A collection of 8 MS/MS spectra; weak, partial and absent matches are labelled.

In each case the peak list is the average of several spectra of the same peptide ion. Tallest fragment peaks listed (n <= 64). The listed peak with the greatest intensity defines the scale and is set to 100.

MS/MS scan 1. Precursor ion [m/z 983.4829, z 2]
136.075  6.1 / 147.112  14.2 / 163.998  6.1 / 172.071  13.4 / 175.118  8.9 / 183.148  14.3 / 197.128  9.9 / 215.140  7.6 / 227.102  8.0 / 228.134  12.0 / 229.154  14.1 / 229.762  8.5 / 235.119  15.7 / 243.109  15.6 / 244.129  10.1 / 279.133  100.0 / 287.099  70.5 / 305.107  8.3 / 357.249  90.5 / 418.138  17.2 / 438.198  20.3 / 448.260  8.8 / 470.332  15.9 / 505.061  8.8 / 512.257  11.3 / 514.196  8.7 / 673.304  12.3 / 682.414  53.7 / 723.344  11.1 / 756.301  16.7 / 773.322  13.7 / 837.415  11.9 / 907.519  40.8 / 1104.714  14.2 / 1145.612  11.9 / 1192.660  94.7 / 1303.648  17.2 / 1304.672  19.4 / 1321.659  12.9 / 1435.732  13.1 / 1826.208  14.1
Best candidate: NGDMLN(+0.98)QPSTPQPDIPLK [98%]
Matched intensity: 53% | Species: Escherichia coli
Annotation:
* 147.11 = y1
* 357.25 = y3
* 470.33 = y4
* 682.41 = y6
* 907.52 = y8
* 1192.66 = y11
* 1435.73 = y13
* 172.07 = b2
* 287.10 = b3
* 418.14 = b4
* 514.20 = b5-NH3
* 756.30 = b7-H2O
* 438.20 = internal PQPD

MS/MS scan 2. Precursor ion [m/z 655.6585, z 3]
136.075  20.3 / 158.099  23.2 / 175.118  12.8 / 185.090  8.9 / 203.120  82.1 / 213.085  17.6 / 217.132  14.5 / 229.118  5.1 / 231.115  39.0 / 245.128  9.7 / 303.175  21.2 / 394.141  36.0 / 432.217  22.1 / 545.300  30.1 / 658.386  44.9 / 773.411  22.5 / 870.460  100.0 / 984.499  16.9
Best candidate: MVMFDLPFNPDLLEQR [99%]
Matched intensity: 92% | Species: Escherichia coli
Annotation:
* 175.12 = y1
* 303.18 = y2
* 432.22 = y3
* 545.30 = y4
* 658.39 = y5
* 773.41 = y6
* 870.46 = y7
* 984.50 = y8
* 231.12 = b2
* 203.12 = a2
* 185.09 = internal PD-CO
* 213.09 = internal PD
* 217.13 = internal PF-CO
* 229.12 = internal DL
* 245.13 = internal PF
* 394.14 = internal MFD

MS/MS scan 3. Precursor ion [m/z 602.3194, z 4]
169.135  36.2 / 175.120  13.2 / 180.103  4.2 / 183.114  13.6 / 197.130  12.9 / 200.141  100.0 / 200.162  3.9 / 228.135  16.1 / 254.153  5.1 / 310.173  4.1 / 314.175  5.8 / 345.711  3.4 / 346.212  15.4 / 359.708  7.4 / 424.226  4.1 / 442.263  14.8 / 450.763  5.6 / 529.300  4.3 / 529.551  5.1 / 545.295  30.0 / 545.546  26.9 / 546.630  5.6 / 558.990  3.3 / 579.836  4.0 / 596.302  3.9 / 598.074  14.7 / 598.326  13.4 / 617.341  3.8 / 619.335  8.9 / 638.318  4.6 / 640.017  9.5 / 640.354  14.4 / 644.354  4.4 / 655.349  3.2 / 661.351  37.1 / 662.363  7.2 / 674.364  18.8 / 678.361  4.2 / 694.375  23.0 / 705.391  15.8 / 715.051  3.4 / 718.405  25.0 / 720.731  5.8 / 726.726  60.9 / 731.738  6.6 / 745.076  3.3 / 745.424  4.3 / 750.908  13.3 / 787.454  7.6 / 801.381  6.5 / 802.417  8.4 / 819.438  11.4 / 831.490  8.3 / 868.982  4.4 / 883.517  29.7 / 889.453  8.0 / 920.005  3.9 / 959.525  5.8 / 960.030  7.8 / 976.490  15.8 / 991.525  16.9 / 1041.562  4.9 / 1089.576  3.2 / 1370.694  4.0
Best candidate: N(+0.98)IPVGSTVHNVEM(+15.99)KPGKGGQLAR [90%]
Matched intensity: 43% | Species: Escherichia coli
Annotation:
* 175.12 = y1
* 883.52 = y9
* 442.26 = y9++
* 644.35 = y12++
* 750.91 = y14++
* 819.44 = y15++
* 546.63 = y15+++
* 991.53 = y19++
* 661.35 = y19+++
* 694.38 = y20+++
* 1089.58 = y21++
* 726.73 = y21+++
* 545.30 = y21++++
* 959.53 = y19-CH4SO++
* 889.45 = b9-NH3
* 598.07 = p-NH3++++
* 254.15 = internal PVG
* 545.55 = y21++++ M+1
* 598.33 = p-NH3++++ M+1
* 960.03 = y19-CH4SO++ M+1

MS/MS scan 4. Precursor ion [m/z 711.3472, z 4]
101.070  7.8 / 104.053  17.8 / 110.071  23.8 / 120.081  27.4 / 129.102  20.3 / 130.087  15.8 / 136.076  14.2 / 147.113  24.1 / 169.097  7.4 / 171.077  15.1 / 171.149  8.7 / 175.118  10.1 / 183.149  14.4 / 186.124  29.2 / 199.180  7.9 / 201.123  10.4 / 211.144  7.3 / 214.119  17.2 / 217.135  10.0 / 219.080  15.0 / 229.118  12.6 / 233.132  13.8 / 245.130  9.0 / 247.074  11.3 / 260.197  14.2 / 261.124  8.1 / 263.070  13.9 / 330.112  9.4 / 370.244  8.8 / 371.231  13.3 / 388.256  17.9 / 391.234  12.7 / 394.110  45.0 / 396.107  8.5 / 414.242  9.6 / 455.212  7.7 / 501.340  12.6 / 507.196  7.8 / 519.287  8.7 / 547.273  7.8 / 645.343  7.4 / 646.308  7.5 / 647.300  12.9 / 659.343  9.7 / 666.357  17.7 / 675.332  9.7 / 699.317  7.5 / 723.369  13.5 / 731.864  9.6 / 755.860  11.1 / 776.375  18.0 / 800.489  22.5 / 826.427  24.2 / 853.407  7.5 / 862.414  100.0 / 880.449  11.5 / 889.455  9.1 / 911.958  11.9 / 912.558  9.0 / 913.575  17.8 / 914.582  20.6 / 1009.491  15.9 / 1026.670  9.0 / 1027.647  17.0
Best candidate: MQDYTLEAEEGRDMM(+15.99)LLDALIQLK [30%] or MQDYTLEAEEGRDM(+15.99)MLLDALIQLK [30%] or M(+15.99)QDYTLEAEEGRDMMLLDALIQLK [30%]
Annotation (first sequence):
* 147.11 = y1
* 260.20 = y2
* 388.26 = y3
* 501.34 = y4
* 800.49 = y7
* 913.58 = y8
* 129.10 = y1-H2O
* 130.09 = y1-NH3
* 370.24 = y3-H2O
* 371.23 = y3-NH3
* 394.11 = internal DMM(+15.99)
* 507.20 = internal DMM(+15.99)L
* 101.07 = Q immonium
* 104.05 = M immonium
* 136.08 = Y immonium
* 914.58 = y8 M+1

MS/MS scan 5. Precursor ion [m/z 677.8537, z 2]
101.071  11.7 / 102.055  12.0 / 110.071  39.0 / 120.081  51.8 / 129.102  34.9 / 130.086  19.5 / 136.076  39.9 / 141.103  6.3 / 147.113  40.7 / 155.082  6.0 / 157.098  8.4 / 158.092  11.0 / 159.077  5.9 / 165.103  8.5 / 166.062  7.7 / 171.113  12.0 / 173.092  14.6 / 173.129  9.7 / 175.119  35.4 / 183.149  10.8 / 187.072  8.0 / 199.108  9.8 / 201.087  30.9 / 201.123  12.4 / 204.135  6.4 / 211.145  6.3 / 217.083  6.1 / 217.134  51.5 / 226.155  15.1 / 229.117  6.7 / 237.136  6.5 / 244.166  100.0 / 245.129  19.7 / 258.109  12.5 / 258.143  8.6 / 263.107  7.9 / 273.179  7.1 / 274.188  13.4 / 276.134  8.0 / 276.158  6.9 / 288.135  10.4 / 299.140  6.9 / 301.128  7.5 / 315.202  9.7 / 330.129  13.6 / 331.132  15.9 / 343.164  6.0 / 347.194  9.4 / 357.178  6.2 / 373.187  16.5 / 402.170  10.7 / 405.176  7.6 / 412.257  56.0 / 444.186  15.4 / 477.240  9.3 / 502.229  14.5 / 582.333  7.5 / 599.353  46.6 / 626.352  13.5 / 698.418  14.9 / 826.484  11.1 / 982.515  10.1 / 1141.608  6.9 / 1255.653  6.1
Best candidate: PFQEVLNDPAPK [99%]
Matched intensity: 46% | Species: Escherichia coli
Annotation:
* 147.11 = y1
* 244.17 = y2
* 315.20 = y3
* 412.26 = y4
* 982.52 = y9
* 245.13 = b2
* 373.19 = b3
* 502.23 = b4
* 129.10 = y1-H2O
* 130.09 = y1-NH3
* 226.16 = y2-H2O
* 217.13 = a2
* 343.16 = internal LND
* 357.18 = internal QEV
* 405.18 = internal FQE
* 101.07 = Q immonium
* 102.06 = E immonium
* 120.08 = F immonium

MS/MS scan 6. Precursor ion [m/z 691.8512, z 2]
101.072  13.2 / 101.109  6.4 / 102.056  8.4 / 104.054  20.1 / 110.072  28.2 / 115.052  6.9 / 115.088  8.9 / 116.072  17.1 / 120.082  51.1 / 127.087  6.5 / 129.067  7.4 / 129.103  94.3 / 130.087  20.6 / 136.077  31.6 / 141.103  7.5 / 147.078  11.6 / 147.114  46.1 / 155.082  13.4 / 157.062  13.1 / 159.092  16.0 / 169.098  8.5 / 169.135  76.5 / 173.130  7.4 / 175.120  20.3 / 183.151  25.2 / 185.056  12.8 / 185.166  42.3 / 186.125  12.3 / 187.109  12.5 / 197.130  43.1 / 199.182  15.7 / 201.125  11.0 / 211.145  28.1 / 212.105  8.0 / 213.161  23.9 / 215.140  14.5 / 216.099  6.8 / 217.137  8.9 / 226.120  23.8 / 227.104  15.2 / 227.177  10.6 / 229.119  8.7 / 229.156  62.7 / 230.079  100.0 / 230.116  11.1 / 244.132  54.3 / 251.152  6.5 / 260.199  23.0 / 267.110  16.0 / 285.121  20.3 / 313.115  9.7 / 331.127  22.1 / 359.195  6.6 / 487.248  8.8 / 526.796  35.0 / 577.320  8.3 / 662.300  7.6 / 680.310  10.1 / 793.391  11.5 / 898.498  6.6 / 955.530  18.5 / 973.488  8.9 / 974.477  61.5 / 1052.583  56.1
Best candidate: NN(+0.98)TPGNYTFILK [60%] or N(+0.98)NTPGNYTFILK [35%]
Species: Escherichia coli
Annotation (first sequence):
* 147.11 = y1
* 260.20 = y2
* 955.53 = y8
* 1052.58 = y9
* 526.80 = y9++
* 577.32 = y10++
* 230.08 = b2
* 331.13 = b3
* 129.10 = y1-H2O
* 130.09 = y1-NH3
* 313.12 = b3-H2O
* 680.31 = internal PGNYTF
* 101.11 = K immonium
* 120.08 = F immonium
* 136.08 = Y immonium

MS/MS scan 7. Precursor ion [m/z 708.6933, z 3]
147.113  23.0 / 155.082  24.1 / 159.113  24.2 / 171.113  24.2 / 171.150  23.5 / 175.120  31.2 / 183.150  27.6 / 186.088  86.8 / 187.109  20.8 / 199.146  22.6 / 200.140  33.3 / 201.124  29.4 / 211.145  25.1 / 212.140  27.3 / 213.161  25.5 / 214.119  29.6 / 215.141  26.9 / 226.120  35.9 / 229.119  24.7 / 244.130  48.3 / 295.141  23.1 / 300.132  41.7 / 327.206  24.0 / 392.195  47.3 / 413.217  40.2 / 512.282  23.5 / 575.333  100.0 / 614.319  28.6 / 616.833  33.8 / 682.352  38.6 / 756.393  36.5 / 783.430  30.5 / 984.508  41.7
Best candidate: NANLVVVMGGN(+0.98)AAEAHPVGFR [90%]
Matched intensity: 34% | Species: Escherichia coli
Annotation:
* 175.12 = y1
* 575.33 = y5
* 783.43 = y7
* 186.09 = b2
* 300.13 = b3
* 413.22 = b4
* 512.28 = b5
* 327.21 = internal NLV

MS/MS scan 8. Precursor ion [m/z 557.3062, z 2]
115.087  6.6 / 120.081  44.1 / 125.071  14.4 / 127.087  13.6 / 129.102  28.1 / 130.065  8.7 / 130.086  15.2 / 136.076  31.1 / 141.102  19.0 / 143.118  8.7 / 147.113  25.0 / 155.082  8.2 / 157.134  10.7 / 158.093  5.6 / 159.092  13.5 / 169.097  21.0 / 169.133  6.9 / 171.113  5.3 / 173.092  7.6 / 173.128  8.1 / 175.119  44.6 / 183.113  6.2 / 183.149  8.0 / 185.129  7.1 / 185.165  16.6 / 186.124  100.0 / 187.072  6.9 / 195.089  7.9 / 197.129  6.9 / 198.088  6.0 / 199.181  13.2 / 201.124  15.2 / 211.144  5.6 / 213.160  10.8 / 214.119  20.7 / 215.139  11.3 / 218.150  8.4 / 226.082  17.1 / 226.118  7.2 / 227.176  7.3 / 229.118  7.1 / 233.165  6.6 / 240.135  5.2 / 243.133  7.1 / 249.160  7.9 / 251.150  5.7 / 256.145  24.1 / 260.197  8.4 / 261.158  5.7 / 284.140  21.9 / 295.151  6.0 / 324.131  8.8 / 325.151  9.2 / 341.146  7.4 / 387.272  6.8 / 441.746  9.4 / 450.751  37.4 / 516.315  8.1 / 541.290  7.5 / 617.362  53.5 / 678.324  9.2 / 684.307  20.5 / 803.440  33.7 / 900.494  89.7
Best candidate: NVPWTELVR [99%]
Matched intensity: 51% | Species: Escherichia coli
Annotation:
* 175.12 = y1
* 387.27 = y3
* 516.32 = y4
* 617.36 = y5
* 803.44 = y6
* 900.49 = y7
* 450.75 = y7++
* 214.12 = b2
* 158.09 = y1-NH3
* 441.75 = y7-H2O++
* 186.12 = a2
* 169.13 = internal VP-CO
* 185.17 = internal LV-CO
* 197.13 = internal VP
* 213.16 = internal LV
* 215.14 = internal EL-CO
* 243.13 = internal EL
* 256.15 = internal PW-CO
* 284.14 = internal PW
* 159.09 = W immonium

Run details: In terms of species, the sample is from Escherichia coli. The spectra were recorded with HCD fragmentation.